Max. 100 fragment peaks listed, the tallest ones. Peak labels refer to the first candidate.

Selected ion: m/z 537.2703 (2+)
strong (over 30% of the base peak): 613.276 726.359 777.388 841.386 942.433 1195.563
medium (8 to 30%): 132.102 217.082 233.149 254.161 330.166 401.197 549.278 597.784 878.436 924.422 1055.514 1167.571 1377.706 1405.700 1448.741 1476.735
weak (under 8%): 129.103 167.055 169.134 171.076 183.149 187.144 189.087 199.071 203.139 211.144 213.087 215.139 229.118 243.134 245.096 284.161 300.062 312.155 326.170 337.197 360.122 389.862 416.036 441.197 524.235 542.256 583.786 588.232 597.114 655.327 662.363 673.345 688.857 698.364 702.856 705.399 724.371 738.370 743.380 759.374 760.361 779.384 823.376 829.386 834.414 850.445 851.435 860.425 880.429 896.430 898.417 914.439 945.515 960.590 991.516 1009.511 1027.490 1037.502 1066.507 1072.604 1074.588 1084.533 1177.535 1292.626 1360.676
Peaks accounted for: 132.10 -> y1, 189.09 -> internal DT-CO, 199.07 -> internal DT-H2O, 213.09 -> internal PD, 215.14 -> y2-H2O, 217.08 -> internal DT, 229.12 -> internal DI, 233.15 -> y2, 245.10 -> internal PM(ox), 254.16 -> b2, 326.17 -> internal PDI, 330.17 -> y3-H2O, 337.20 -> b3-CH4SO, 360.12 -> internal M(ox)PD, 401.20 -> b3, 441.20 -> internal PDID, 549.28 -> b5-CH4SO, 613.28 -> b5, 655.33 -> y6-H2O, 662.36 -> b6-CH4SO, 673.35 -> y6, 698.36 -> a6, 726.36 -> b6, 777.39 -> b7-CH4SO, 823.38 -> b7-H2O, 841.39 -> b7, 878.44 -> b8-CH4SO, 914.44 -> a8, 924.42 -> b8-H2O, 942.43 -> b8
Peptide matches:
- RPM(ox)PDIDTL (prob. 99%)
Modifications: oxidation on M3
Calculated monoisotopic mass: 1072.5223 Da
Mass error: +3.5 ppm
Cleavages seen: 6 of 8
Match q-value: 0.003
Protein match: Intraflagellar transport protein 46 homolog (IFT46, Q9NQC8)
Residues: 202-210
Organism: Homo sapiens
Observed mass: 1072.526 Da

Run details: Sample: Homo sapiens. The sample: strain: C1R.B*07:02; material: B-lymphoblastoid cells; genotype: transfected with HLA-B*07:02; treatment: uninfected; extract: HLA class I peptides immunopurified with W6/32 antibody; fraction: pool 8. Enzyme: none (no digestion step). MS/MS acquired on Q Exactive.